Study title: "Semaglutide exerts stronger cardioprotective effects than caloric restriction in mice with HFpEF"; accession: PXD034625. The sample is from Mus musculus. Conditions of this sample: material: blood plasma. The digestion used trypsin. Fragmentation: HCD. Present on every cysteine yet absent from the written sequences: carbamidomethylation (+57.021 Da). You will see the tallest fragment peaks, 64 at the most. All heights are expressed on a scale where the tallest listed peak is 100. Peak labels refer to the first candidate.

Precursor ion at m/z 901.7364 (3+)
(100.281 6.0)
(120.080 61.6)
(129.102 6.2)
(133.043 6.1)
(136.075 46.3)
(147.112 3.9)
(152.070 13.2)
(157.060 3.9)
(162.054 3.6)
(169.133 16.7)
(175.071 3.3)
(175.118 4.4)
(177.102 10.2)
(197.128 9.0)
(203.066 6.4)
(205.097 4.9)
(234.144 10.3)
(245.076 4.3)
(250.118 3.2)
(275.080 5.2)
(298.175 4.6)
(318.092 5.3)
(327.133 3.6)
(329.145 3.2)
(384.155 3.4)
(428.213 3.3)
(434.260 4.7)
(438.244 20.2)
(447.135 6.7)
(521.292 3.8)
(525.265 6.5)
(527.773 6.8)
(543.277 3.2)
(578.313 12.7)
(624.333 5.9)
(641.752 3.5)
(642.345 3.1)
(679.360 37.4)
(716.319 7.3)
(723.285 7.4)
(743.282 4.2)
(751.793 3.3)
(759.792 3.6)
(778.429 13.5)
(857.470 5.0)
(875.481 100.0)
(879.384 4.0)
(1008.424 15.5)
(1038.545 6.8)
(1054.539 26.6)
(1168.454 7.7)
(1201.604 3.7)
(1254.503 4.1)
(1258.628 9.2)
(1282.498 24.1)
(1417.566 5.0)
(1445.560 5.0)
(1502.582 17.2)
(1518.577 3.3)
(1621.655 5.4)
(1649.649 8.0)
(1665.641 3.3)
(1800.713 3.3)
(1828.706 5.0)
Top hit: unknown
Observed mass: 2702.187 Da